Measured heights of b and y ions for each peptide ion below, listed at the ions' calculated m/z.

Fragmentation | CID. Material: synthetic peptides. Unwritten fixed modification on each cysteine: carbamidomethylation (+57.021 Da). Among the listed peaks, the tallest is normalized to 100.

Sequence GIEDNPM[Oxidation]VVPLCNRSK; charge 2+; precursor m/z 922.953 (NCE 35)
- 415.1823 = 1 "b4"
- 504.2889 = 2 "y4"
- 529.2253 = 2 "b5"
- 610.3179 = 2 "y10 2+"
- 658.8443 = 13 "y11 2+"
- 664.3195 = 6 "y5"
- 715.8658 = 48 "y12 2+"
- 773.3134 = 11 "b7"
- 777.4036 = 2 "y6"
- 806.3845 = 2 "b14 2+"
- 837.9005 = 3 "y14 2+"
- 849.9005 = 2 "b15 2+"
- 872.3818 = 9 "b8"
- 874.4564 = 100 "y7"
- 971.4503 = 21 "b9"
- 973.5248 = 25 "y8"
- 1072.5931 = 4 "y9"
- 1181.5870 = 2 "b11"
- 1219.6285 = 2 "y10"
- 1316.6814 = 9 "y11"

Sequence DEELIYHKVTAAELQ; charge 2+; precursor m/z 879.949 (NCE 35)
- 374.1194 = 13 "b3"
- 389.2031 = 1 "y3"
- 430.2478 = 1 "y8 2+"
- 460.2402 = 2 "y4"
- 487.2035 = 17 "b4"
- 514.7560 = 3 "b8 2+"
- 531.2773 = 1 "y5"
- 564.2902 = 1 "b9 2+"
- 580.3090 = 2 "y10 2+"
- 600.2875 = 12 "b5"
- 614.8140 = 8 "b10 2+"
- 632.3250 = 3 "y6"
- 650.3326 = 3 "b11 2+"
- 685.8512 = 7 "b12 2+"
- 693.3930 = 5 "y12 2+"
- 731.3934 = 100 "y7"
- 750.3724 = 25 "b13 2+"
- 757.9143 = 8 "y13 2+"
- 763.3509 = 13 "b6"
- 806.9145 = 71 "b14 2+"
- 822.4356 = 10 "y14 2+"
- 859.4883 = 8 "y8"
- 900.4098 = 11 "b7"
- 996.5472 = 11 "y9"
- 1028.5048 = 28 "b8"
- 1127.5731 = 20 "b9"
- 1159.6106 = 17 "y10"
- 1228.6208 = 9 "b10"
- 1272.6947 = 3 "y11"
- 1299.6580 = 9 "b11"
- 1370.6951 = 12 "b12"
- 1385.7787 = 8 "y12"
- 1499.7377 = 4 "b13"
- 1514.8213 = 2 "y13"
- 1612.8217 = 3 "b14"

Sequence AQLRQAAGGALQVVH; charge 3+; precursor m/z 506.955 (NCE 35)
- 156.0768 = 2 "y1"
- 200.1030 = 7 "b2"
- 235.1477 = 5 "b4 2+"
- 255.1452 = 5 "y2"
- 298.1818 = 17 "y5 2+"
- 299.1770 = 3 "b5 2+"
- 313.1870 = 3 "b3"
- 333.7003 = 3 "y6 2+"
- 334.6956 = 17 "b6 2+"
- 354.2136 = 15 "y3"
- 362.2110 = 10 "y7 2+"
- 370.2141 = 27 "b7 2+"
- 390.7218 = 17 "y8 2+"
- 398.7249 = 15 "b8 2+"
- 426.2403 = 8 "y9 2+"
- 427.2356 = 25 "b9 2+"
- 461.7589 = 14 "y10 2+"
- 462.7541 = 100 "b10 2+"
- 469.2881 = 20 "b4"
- 482.2722 = 49 "y4"
- 519.2961 = 14 "b11 2+"
- 583.3254 = 24 "b12 2+"
- 595.3562 = 51 "y5"
- 597.3467 = 19 "b5"
- 603.8387 = 12 "y12 2+"
- 632.8597 = 27 "b13 2+"
- 660.3807 = 47 "y13 2+"
- 666.3933 = 12 "y6"
- 668.3839 = 32 "b6"
- 682.3939 = 12 "b14 2+"
- 723.4148 = 14 "y7"
- 724.4100 = 7 "y14 2+"
- 739.4210 = 14 "b7"
- 780.4363 = 36 "y8"
- 796.4424 = 7 "b8"
- 851.4734 = 5 "y9"
- 853.4639 = 3 "b9"
- 924.5010 = 12 "b10"

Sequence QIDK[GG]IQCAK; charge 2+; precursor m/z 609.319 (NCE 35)
- 218.1499 = 9 "y2"
- 242.1499 = 9 "b2"
- 357.1768 = 8 "b3"
- 378.1806 = 65 "y3"
- 431.2342 = 49 "y6 2+"
- 488.7477 = 83 "y7 2+"
- 500.7477 = 1 "b7 2+"
- 506.2391 = 100 "y4"
- 536.2662 = 17 "b8 2+"
- 545.2897 = 24 "y8 2+"
- 599.3148 = 3 "b4"
- 619.3232 = 54 "y5"
- 712.3988 = 14 "b5"
- 840.4574 = 7 "b6"
- 861.4611 = 18 "y6"
- 976.4880 = 35 "y7"
- 1000.4880 = 3 "b7"
- 1071.5251 = 11 "b8"
- 1089.5721 = 2 "y8"

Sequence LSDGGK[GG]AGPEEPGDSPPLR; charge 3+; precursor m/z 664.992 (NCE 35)
- 201.1234 = 2 "b2"
- 316.1503 = 1 "b3"
- 371.1981 = 1 "y7 2+"
- 373.1718 = 1 "b4"
- 385.2558 = 4 "y3"
- 419.7245 = 100 "y8 2+"
- 482.3085 = 24 "y4"
- 484.2458 = 7 "y9 2+"
- 513.7462 = 3 "b10 2+"
- 569.3406 = 37 "y5"
- 578.2675 = 24 "b11 2+"
- 597.2935 = 25 "y11 2+"
- 625.8042 = 30 "y12 2+"
- 626.7938 = 11 "b12 2+"
- 655.3046 = 6 "b13 2+"
- 672.3311 = 6 "b6"
- 684.3675 = 7 "y6"
- 712.8181 = 8 "b14 2+"
- 741.3890 = 14 "y7"
- 743.3682 = 17 "b7"
- 756.3340 = 9 "b15 2+"
- 782.3917 = 4 "y14 2+"
- 800.3897 = 10 "b8"
- 810.9025 = 6 "y15 2+"
- 838.4418 = 59 "y8"
- 839.4132 = 28 "y16 2+"
- 896.9266 = 25 "y17 2+"
- 897.4424 = 18 "b9"
- 909.9288 = 1 "b18 2+"
- 940.4427 = 11 "y18 2+"
- 967.4843 = 5 "y9"
- 1026.4851 = 7 "b10"
- 1155.5277 = 36 "b11"

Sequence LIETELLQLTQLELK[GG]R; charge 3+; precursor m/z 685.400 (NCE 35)
- 227.1754 = 8 "b2"
- 356.2180 = 3 "b3"
- 417.2568 = 4 "y2"
- 450.7667 = 2 "y6 2+"
- 457.2657 = 2 "b4"
- 501.2906 = 4 "y7 2+"
- 530.3409 = 6 "y3"
- 557.8326 = 3 "y8 2+"
- 586.3083 = 4 "b5"
- 621.8619 = 5 "y9 2+"
- 659.3835 = 8 "y4"
- 699.3923 = 3 "b6"
- 734.9459 = 8 "y11 2+"
- 772.4676 = 5 "y5"
- 799.4672 = 6 "y12 2+"
- 812.4764 = 3 "b7"
- 849.9911 = 17 "y13 2+"
- 900.5261 = 3 "y6"
- 914.5124 = 100 "y14 2+"
- 940.5350 = 3 "b8"
- 971.0544 = 3 "y15 2+"
- 1001.5738 = 3 "y7"
- 1053.6190 = 2 "b9"
- 1114.6578 = 1 "y8"

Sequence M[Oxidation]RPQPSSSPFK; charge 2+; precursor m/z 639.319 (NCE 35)
- 304.1438 = 11 "b2"
- 391.2340 = 67 "y3"
- 478.2660 = 22 "y4"
- 529.2551 = 33 "b4"
- 565.2980 = 11 "y5"
- 713.3399 = 11 "b6"
- 749.3828 = 44 "y7"
- 800.3719 = 22 "b7"
- 887.4040 = 100 "b8"
- 974.4942 = 67 "y9"
- 1131.5251 = 44 "b10"

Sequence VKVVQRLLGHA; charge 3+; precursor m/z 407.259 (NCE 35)
- 199.1133 = 1 "y4 2+"
- 227.1139 = 3 "y2"
- 228.1707 = 9 "b2"
- 284.1353 = 4 "y3"
- 327.2391 = 3 "b3"
- 333.7059 = 2 "y6 2+"
- 355.7372 = 2 "b6 2+"
- 397.2194 = 1 "y4"
- 397.7352 = 35 "y7 2+"
- 447.2694 = 24 "y8 2+"
- 496.8036 = 100 "y9 2+"
- 497.3320 = 70 "b9 2+"
- 510.3035 = 1 "y5"
- 560.8511 = 18 "y10 2+"
- 565.8615 = 9 "b10 2+"
- 710.4672 = 1 "b6"
- 794.4631 = 1 "y7"

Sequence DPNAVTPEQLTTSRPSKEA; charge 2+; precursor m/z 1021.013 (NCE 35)
- 398.1670 = 3 "b4"
- 497.2354 = 3 "b5"
- 531.2773 = 2 "y5"
- 598.2831 = 4 "b6"
- 687.3784 = 2 "y6"
- 722.3755 = 3 "y13 2+"
- 772.8994 = 4 "y14 2+"
- 774.4105 = 2 "y7"
- 822.4336 = 2 "y15 2+"
- 857.9521 = 4 "y16 2+"
- 875.4581 = 3 "y8"
- 914.9736 = 6 "y17 2+"
- 963.5000 = 100 "y18 2+"
- 976.5058 = 7 "y9"
- 1089.5898 = 2 "y10"
- 1217.6484 = 2 "y11"
- 1443.7438 = 26 "y13"
- 1510.7496 = 2 "b14"
- 1544.7915 = 14 "y14"
- 1643.8599 = 2 "y15"

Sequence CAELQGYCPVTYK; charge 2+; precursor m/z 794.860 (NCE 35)
- 232.0750 = 3 "b2"
- 310.1761 = 9 "y2"
- 361.1176 = 32 "b3"
- 411.2238 = 16 "y3"
- 465.7231 = 2 "y7 2+"
- 474.2017 = 24 "b4"
- 494.2339 = 7 "y8 2+"
- 510.2922 = 2 "y4"
- 558.2631 = 3 "y9 2+"
- 602.2603 = 31 "b5"
- 607.3450 = 43 "y5"
- 614.8052 = 3 "y10 2+"
- 659.2817 = 9 "b6"
- 679.3265 = 2 "y11 2+"
- 714.8450 = 3 "y12 2+"
- 767.3756 = 39 "y6"
- 822.3451 = 8 "b7"
- 930.4390 = 18 "y7"
- 982.3757 = 22 "b8"
- 987.4604 = 100 "y8"
- 1079.4285 = 3 "b9"
- 1115.5190 = 47 "y9"
- 1178.4969 = 22 "b10"
- 1228.6030 = 20 "y10"
- 1279.5446 = 17 "b11"
- 1357.6456 = 11 "y11"
- 1442.6079 = 6 "b12"

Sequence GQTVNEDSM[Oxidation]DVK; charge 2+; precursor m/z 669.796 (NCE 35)
- 246.1812 = 8 "y2"
- 287.1350 = 11 "b3"
- 361.2082 = 7 "y3"
- 386.2034 = 9 "b4"
- 477.1977 = 2 "y8 2+"
- 500.2463 = 3 "b5"
- 508.2436 = 5 "y4"
- 526.7319 = 1 "y9 2+"
- 577.2557 = 23 "y10 2+"
- 595.2756 = 18 "y5"
- 629.2889 = 13 "b6"
- 710.3026 = 29 "y6"
- 744.3159 = 5 "b7"
- 831.3479 = 2 "b8"
- 839.3452 = 21 "y7"
- 953.3881 = 100 "y8"
- 978.3833 = 5 "b9"
- 1052.4564 = 36 "y9"
- 1093.4103 = 10 "b10"
- 1153.5042 = 42 "y10"
- 1192.4786 = 17 "b11"